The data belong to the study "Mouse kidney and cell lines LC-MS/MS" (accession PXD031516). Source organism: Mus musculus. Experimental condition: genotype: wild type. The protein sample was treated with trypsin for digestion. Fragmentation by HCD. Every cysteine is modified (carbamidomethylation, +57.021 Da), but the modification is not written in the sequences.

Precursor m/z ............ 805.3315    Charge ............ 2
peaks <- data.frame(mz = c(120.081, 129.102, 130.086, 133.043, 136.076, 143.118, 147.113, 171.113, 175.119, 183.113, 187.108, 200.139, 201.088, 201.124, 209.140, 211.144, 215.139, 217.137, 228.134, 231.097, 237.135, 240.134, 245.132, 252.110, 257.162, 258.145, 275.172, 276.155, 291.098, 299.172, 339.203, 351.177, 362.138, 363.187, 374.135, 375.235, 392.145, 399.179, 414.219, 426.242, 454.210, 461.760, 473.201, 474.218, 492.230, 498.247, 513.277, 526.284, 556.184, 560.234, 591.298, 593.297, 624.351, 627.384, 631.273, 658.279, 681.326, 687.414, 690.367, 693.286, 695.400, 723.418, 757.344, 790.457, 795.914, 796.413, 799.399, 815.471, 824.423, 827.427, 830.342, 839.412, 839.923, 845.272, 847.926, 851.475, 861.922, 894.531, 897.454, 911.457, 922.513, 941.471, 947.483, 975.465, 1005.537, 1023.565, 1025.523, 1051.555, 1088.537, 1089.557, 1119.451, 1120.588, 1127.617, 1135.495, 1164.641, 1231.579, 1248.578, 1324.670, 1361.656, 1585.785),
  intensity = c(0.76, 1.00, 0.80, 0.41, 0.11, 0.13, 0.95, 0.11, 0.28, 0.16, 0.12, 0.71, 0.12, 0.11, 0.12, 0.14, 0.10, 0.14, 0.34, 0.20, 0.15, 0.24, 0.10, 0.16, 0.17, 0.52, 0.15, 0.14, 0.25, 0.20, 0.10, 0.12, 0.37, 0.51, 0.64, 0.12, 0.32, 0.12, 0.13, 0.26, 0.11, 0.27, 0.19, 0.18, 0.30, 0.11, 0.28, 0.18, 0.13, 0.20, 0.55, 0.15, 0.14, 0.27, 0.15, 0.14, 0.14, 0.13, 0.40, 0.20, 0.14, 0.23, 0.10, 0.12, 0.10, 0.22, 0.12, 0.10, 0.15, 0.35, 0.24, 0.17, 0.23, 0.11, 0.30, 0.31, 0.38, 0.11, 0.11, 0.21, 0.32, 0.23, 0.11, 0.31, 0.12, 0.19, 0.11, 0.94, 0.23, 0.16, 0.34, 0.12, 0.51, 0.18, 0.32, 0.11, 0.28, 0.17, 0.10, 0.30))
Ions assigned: 147.113 (y1 +K), 275.172 (y2 +Q), 693.286 (y6), 830.342 (y7 +H), 1119.451 (y10 +SAM), 560.234 (y10^2+), 291.098 (b2 +(+27.99)-DF), 392.145 (b3 +T), 129.102 (y1-H2O), 130.086 (y1-NH3), 257.162 (y2-H2O), 258.145 (y2-NH3), 374.135 (b3-H2O), 473.201 (b4-H2O), 631.273 (b6-H2O), 120.081 (imm F)
Interpretation: (+27.99)-DFTVSAMHGDMDQK (prob. 0.85); else anything else (prob. 0.15)
Elemental formula: C66H100N18O25S2
Theoretical neutral mass: 1608.6548 Da
Precursor error: -4.0 ppm
Cleavages seen: 7 of 13
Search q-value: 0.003
Source protein: Eukaryotic initiation factor 4A-I (Eif4a1, P60843)
Protein's organism: Mus musculus
Observed mass: 1608.648 Da
Order not shown by the fragments: D1-F2, S5-M7, G9-D12